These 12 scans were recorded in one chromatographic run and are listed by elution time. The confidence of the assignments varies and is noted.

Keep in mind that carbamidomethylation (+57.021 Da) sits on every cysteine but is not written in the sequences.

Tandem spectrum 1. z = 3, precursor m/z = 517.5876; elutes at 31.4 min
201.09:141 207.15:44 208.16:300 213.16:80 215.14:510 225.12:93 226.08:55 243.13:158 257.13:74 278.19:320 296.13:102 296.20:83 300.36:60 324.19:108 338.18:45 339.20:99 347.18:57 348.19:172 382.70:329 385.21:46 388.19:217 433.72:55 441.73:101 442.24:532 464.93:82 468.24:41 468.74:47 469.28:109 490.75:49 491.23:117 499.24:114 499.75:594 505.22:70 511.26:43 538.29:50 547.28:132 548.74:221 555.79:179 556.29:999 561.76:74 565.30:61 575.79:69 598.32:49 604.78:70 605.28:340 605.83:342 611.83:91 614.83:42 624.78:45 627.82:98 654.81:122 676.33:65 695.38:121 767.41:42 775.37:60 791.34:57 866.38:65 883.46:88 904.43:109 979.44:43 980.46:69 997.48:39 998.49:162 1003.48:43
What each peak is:
208.16 y2
538.29 y5
491.23 y8++
548.74 y9++
605.28 y10++
654.81 y11++
243.13 b2
385.21 y7-H3PO4++
883.46 y8-H3PO4
442.24 y8-H3PO4++
998.49 y9-H3PO4
499.75 y9-H3PO4++
556.29 y10-H3PO4++
605.83 y11-H3PO4++
225.12 b2-H2O
324.19 b3-H2O
215.14 a2
213.16 LV internal
Putative IDs:
1) ELVLDNS[Phospho]R[Label:13C(6)]SNEGK[Label:2H(4)] - favoured
2) ELVLDNSR[Label:13C(6)]S[Phospho]NEGK[Label:2H(4)] - outside chance
Same sequence; the site is what is uncertain.

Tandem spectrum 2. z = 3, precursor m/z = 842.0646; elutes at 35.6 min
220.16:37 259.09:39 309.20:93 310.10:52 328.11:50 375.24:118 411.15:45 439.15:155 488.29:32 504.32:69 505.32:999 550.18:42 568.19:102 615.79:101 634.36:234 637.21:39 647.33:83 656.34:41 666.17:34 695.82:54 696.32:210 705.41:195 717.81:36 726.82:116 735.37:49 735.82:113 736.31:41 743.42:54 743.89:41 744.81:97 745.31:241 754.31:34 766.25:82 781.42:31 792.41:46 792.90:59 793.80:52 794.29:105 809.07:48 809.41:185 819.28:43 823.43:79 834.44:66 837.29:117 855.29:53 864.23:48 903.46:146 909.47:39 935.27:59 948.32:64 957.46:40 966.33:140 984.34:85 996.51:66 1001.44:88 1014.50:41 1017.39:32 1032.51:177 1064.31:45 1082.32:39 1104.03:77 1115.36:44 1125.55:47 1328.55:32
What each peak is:
781.42 y7
909.47 y9
996.51 y10
1125.55 y11
735.37 y14++
220.16 b2
834.44 y8-H2O
1104.03 y22-H3PO4++
957.46 b10-H3PO4
809.41 parent-H3PO4+++
Putative IDs:
1) SK[Label:2H(4)]GPS[Phospho]AGEQEPDK[Label:2H(4)]ESGASVDEVAR[Label:13C(6)] - probable
2) S[Phospho]K[Label:2H(4)]GPSAGEQEPDK[Label:2H(4)]ESGASVDEVAR[Label:13C(6)] - outside chance
Same sequence; the site is what is uncertain.

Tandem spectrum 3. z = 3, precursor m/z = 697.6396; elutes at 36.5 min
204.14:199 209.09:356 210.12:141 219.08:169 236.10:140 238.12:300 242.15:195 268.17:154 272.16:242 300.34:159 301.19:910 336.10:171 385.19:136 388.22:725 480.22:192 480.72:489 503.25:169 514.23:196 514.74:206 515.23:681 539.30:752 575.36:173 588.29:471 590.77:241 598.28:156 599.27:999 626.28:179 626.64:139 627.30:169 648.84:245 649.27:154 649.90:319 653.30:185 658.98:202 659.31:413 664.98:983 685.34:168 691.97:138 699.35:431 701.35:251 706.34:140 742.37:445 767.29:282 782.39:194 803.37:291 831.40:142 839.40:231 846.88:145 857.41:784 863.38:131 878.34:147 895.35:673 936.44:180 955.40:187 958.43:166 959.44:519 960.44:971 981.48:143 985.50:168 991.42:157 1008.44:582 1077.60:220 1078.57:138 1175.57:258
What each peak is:
204.14 y2
301.19 y3
388.22 y4
503.25 y5
767.29 b7
895.35 b8
1008.44 b9
626.28 b11++
685.34 y7-H3PO4
742.37 y8-H3PO4
857.41 y9-H3PO4
985.50 y10-H3PO4
782.39 y15-H3PO4++
839.40 y16-H3PO4++
878.34 b8-NH3
991.42 b9-NH3
803.37 b15-H3PO4++
846.88 b16-H3PO4++
664.98 parent-H3PO4+++
691.97 parent-NH3+++
Putative IDs:
1) DAENHEAQLKN[Deamidated]GS[Phospho]LDSPGK - probable

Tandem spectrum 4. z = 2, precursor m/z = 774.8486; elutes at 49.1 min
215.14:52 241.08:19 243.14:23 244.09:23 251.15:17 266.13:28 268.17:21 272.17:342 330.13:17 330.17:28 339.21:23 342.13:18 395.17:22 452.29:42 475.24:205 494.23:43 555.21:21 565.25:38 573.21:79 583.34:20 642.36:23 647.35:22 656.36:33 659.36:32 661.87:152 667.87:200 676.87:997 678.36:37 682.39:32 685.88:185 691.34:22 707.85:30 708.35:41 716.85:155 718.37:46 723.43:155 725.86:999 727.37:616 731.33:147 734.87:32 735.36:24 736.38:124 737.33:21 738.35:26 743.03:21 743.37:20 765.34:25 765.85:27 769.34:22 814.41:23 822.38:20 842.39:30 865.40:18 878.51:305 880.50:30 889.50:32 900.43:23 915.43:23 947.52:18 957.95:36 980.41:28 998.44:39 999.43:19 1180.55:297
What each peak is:
268.17 y2
339.21 y3
452.29 y4
682.39 y6
878.51 y8
691.34 y12++
330.13 b2
251.15 y2-NH3
947.52 y9-H3PO4
642.36 y12-H3PO4++
573.21 b5-H3PO4
769.34 b7-H3PO4
999.43 b9-H3PO4
725.86 parent-H3PO4++
765.85 parent-H2O++
330.17 VTE internal
Putative IDs:
1) S[Phospho]R[Label:13C(6)]SSS[Phospho]PVTELASR[Label:13C(6)] - favoured
2) S[Phospho]R[Label:13C(6)]SS[Phospho]SPVTELASR[Label:13C(6)] - outside chance
3) S[Phospho]R[Label:13C(6)]S[Phospho]SSPVTELASR[Label:13C(6)] - outside chance
Same sequence; the site is what is uncertain.

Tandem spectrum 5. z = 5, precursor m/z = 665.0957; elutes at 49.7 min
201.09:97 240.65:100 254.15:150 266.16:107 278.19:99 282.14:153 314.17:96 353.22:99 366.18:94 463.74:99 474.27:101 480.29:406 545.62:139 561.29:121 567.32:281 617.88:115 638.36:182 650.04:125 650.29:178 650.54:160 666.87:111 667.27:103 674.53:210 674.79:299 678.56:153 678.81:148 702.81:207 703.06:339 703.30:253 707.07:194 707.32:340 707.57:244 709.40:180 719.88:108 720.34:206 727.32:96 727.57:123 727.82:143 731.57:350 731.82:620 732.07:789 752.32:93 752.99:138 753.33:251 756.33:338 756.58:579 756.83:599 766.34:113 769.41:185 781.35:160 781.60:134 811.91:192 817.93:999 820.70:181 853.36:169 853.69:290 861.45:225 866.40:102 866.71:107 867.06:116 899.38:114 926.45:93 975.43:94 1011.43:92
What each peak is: no assignments
Putative IDs: unidentified

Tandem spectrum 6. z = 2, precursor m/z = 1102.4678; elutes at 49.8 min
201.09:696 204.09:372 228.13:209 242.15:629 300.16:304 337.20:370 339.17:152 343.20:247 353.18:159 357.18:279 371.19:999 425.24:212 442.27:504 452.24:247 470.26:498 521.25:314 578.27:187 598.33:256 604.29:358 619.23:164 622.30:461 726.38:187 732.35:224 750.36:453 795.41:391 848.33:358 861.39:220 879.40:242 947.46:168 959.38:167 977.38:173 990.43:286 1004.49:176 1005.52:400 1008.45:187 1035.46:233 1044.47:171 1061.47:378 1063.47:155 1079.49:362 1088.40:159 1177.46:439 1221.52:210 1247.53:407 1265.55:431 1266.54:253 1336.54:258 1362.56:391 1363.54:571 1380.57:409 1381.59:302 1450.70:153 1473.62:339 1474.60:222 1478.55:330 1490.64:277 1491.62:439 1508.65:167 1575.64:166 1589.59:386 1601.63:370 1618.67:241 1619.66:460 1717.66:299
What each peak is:
337.20 y3
619.23 y5
848.33 y8
977.38 y9
1177.46 y11
1363.54 y13
1478.55 y14
242.15 b3
371.19 b4
470.26 b5
598.33 b6
726.38 b7
521.25 y5-H3PO4
622.30 y6-H3PO4
750.36 y8-H3PO4
879.40 y9-H3PO4
959.38 y9-H2O
1008.45 y10-H3PO4
1088.40 y10-H2O
1079.49 y11-H3PO4
1265.55 y13-H3PO4
1380.57 y14-H3PO4
1508.65 y15-H3PO4
1589.59 y15-NH3
1717.66 y16-NH3
353.18 b4-H2O
452.24 b5-H2O
343.20 a4
442.27 a5
201.09 AE internal
228.13 VQ internal
300.16 AEV internal
339.17 EVQ-H2O internal
357.18 EVQ internal
Putative IDs:
1) GLAEVQQDGEAEEGATS[Phospho]DGEK[Label:2H(4)] - secure

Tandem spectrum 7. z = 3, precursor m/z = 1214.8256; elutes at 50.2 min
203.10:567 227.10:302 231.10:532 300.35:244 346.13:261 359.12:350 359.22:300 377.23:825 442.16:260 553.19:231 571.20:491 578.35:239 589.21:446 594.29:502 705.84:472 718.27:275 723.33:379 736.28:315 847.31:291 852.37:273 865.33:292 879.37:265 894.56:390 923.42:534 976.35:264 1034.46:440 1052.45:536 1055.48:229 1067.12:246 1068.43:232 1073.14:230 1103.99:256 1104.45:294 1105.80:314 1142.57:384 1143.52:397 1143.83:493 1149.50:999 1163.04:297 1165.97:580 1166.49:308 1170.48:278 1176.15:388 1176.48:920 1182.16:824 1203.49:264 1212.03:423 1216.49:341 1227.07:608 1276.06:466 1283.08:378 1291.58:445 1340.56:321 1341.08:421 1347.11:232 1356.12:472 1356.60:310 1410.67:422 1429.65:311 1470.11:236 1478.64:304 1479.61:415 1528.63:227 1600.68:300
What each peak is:
377.23 y3
594.29 y5
723.33 y6
852.37 y7
923.42 y8
1052.45 y9
1410.67 y12
705.84 y12++
231.10 b2
346.13 b3
589.21 b6
736.28 b7
865.33 b8
359.22 y3-H2O
1103.99 y19-H3PO4++
1212.03 y21-H3PO4++
1276.06 y23-H3PO4++
1340.56 y24-H3PO4++
1478.64 y26-H3PO4++
442.16 b5-H2O
571.20 b6-H2O
718.27 b7-H2O
847.31 b8-H2O
976.35 b9-H2O
203.10 a2
1182.16 parent-H3PO4+++
227.10 PE internal
359.12 EDGG internal
Putative IDs:
1) TEDGGEFEEGASENNAK[Label:2H(4)]ES[Phospho]S[Phospho]PEK[Label:2H(4)]EAEEGCPEK[Label:2H(4)] - favoured
2) TEDGGEFEEGAS[Phospho]ENNAK[Label:2H(4)]ESS[Phospho]PEK[Label:2H(4)]EAEEGCPEK[Label:2H(4)] - outside chance
Same sequence; the site is what is uncertain.

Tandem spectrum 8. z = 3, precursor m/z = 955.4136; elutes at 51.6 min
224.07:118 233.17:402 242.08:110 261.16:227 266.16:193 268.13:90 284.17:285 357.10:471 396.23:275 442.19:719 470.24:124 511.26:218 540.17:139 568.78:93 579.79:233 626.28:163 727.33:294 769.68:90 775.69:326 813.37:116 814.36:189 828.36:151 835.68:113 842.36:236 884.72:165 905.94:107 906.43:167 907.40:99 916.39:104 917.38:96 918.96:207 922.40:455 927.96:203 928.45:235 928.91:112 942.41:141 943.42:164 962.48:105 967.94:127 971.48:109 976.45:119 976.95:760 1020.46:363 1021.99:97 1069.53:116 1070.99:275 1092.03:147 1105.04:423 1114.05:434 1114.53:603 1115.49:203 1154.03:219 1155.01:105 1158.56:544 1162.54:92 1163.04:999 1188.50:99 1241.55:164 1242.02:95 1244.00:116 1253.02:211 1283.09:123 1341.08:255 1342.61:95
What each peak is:
396.23 y3
511.26 y4
626.28 y5
727.33 y6
842.36 y7
1158.56 y10
579.79 y10++
828.36 y14++
976.95 y17++
1020.46 y18++
1070.99 y19++
1163.04 y21++
540.17 b5
927.96 y17-H3PO4++
967.94 y17-H2O++
971.48 y18-H3PO4++
1021.99 y19-H3PO4++
1114.05 y21-H3PO4++
1154.03 y21-H2O++
442.19 b5-H3PO4
814.36 b9-H3PO4
Putative IDs:
1) LS[Phospho]SGDPSTSPSLSQTT[Phospho]PSK[Label:2H(4)]DTDDQSR[Label:13C(6)] - outside chance
2) LS[Phospho]SGDPSTSPSLS[Phospho]QTTPSK[Label:2H(4)]DTDDQSR[Label:13C(6)] - outside chance
3) LSS[Phospho]GDPSTSPSLSQTT[Phospho]PSK[Label:2H(4)]DTDDQSR[Label:13C(6)] - outside chance
4) LSS[Phospho]GDPSTSPSLS[Phospho]QTTPSK[Label:2H(4)]DTDDQSR[Label:13C(6)] - outside chance
Same sequence; the site is what is uncertain.

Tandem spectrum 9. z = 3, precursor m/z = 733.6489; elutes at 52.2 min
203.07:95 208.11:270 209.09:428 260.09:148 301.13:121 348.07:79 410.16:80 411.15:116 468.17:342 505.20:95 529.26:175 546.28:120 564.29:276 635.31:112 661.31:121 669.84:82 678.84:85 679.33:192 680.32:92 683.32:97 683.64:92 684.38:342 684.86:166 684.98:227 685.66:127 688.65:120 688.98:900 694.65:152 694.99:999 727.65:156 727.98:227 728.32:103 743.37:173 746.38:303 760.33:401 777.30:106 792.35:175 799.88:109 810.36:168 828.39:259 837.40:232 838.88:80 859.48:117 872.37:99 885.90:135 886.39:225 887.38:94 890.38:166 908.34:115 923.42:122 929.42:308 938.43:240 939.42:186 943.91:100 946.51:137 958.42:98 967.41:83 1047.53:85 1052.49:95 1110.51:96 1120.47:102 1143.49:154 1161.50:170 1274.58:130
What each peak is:
777.30 y6
908.34 y7
792.35 y13++
886.39 y15++
943.91 y16++
564.29 y5-H3PO4
679.33 y6-H3PO4
810.36 y7-H3PO4
678.84 y12-H3PO4++
743.37 y13-H3PO4++
837.40 y15-H3PO4++
938.43 y17-H3PO4++
208.11 b2-H2O
209.09 b2-NH3
410.16 b4-H2O
411.15 b4-NH3
468.17 b5-NH3
890.38 b8-NH3
1161.50 b11-NH3
1274.58 b12-NH3
760.33 b14-H2O++
727.65 parent-H2O+++
727.98 parent-NH3+++
260.09 SDG internal
Putative IDs:
1) QPSDGMER[Label:13C(6)]PSSLMDSS[Phospho]QEK[Label:2H(4)] - uncertain
2) QPSDGMER[Label:13C(6)]PSSLMDS[Phospho]SQEK[Label:2H(4)] - outside chance
Same sequence; the site is what is uncertain.

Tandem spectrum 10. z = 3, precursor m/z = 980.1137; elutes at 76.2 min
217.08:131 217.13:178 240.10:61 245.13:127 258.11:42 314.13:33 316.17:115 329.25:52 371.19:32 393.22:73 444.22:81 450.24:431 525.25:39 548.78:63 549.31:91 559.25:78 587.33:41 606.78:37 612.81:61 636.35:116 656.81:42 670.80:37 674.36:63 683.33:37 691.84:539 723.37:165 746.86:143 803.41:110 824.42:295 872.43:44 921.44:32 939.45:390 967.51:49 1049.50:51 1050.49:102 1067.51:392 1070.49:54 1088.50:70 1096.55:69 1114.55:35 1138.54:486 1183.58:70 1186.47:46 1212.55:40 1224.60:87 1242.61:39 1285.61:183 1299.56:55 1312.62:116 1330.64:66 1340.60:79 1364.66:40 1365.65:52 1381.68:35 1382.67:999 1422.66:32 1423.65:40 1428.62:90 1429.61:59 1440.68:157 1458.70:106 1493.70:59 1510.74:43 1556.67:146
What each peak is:
393.22 y3
450.24 y4
549.31 y5
636.35 y6
723.37 y7
824.42 y8
939.45 y9
1067.51 y10
1138.54 y11
1285.61 y12
1382.67 y13
691.84 y13++
1510.74 y14
217.08 b2
314.13 b3
674.36 b6
803.41 b7
1186.47 b10
1299.56 b11
1428.62 b12
1556.67 b13
921.44 y9-H2O
1049.50 y10-H2O
1050.49 y10-NH3
525.25 y10-H2O++
1364.66 y13-H2O
1365.65 y13-NH3
683.33 y13-NH3++
1493.70 y14-NH3
746.86 y14-H2O++
872.43 b8-H3PO4
1088.50 b10-H3PO4
1330.64 b12-H3PO4
1458.70 b13-H3PO4
217.13 PF-CO internal
240.10 EQ-H2O internal
245.13 PF internal
258.11 EQ internal
316.17 PFA internal
329.25 PVK[Label:2H(4)] internal
371.19 LEQ internal
444.22 QPFA internal
559.25 PFAQD internal
587.33 PVK[Label:2H(4)]EE internal
Putative IDs:
1) SEPVK[Label:2H(4)]EES[Phospho]SELEQPFAQDTSSVGPDR[Label:13C(6)] - favoured
2) SEPVK[Label:2H(4)]EESS[Phospho]ELEQPFAQDTSSVGPDR[Label:13C(6)] - outside chance
Same sequence; the site is what is uncertain.

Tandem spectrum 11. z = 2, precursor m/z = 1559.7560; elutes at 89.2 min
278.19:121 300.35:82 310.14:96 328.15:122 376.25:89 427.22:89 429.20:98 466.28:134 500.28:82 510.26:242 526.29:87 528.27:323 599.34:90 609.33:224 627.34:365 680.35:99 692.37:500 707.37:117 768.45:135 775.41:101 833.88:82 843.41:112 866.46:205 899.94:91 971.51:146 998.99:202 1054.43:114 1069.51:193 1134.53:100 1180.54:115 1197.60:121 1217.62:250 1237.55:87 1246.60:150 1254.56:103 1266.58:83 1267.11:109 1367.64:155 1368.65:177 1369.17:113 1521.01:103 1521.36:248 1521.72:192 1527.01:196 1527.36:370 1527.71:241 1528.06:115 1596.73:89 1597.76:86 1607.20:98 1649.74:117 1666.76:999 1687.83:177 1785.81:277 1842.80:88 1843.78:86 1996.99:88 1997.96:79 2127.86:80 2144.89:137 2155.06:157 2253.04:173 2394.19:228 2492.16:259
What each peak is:
466.28 y4
692.37 y6
1069.51 y9
1785.81 y16
2253.04 y20
2492.16 y23
1246.60 y23++
328.15 b3
429.20 b4
528.27 b5
627.34 b6
866.46 b9
775.41 y7-H3PO4
971.51 y9-H3PO4
1180.54 y10-NH3
2155.06 y20-H3PO4
2394.19 y23-H3PO4
1197.60 y23-H3PO4++
310.14 b3-H2O
510.26 b5-H2O
609.33 b6-H2O
1687.83 b17-H2O
500.28 a5
599.34 a6
427.22 PETV internal
526.29 PETVV internal
Putative IDs:
1) TPETVVPAAPELQPSTSTDQPVT[Phospho]PEPTSR[Label:13C(6)] - probable

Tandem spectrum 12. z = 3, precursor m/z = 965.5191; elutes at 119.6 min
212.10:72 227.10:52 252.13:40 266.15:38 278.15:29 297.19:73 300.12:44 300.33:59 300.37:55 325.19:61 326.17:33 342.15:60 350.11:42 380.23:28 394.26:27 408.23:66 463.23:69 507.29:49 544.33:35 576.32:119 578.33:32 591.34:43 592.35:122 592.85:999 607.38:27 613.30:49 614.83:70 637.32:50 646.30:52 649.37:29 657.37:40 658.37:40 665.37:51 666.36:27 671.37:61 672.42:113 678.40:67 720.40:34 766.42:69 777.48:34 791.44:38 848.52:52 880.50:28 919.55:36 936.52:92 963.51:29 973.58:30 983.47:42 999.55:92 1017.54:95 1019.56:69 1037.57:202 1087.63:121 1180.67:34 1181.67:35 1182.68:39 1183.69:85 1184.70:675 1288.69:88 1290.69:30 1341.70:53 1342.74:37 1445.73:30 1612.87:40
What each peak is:
394.26 y4
607.38 y7
678.40 y8
777.48 y9
848.52 y10
919.55 y11
1087.63 y13
544.33 y13++
1184.70 y14
592.85 y14++
613.30 b6
936.52 b9
1037.57 b10
380.23 y9-H2O++
973.58 y12-NH3
880.50 y21-H3PO4++
1019.56 b10-H2O
1288.69 b13-H3PO4
1612.87 b17-H3PO4
212.10 PGG internal
266.15 PPA internal
325.19 PGGL internal
342.15 PPM[Oxidation] internal
350.11 PAT[Phospho] internal
408.23 PPAAA internal
507.29 PPAAAV internal
665.37 PPM[Oxidation]PLL internal
Putative IDs:
1) AVTPPM[Oxidation]PLLTPAT[Phospho]PGGLPPAAAVAAAAATAK[Label:2H(4)] - probable

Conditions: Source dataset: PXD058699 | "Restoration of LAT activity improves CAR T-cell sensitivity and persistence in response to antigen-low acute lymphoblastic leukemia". The sample analysed here came from Homo sapiens. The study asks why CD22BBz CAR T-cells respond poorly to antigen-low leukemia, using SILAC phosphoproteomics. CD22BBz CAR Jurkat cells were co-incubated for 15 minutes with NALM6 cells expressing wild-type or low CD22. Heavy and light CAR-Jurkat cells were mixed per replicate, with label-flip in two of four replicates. The protein sample was treated with trypsin for digestion. Fragment spectra were generated by HCD and measured on Q Exactive HF-X.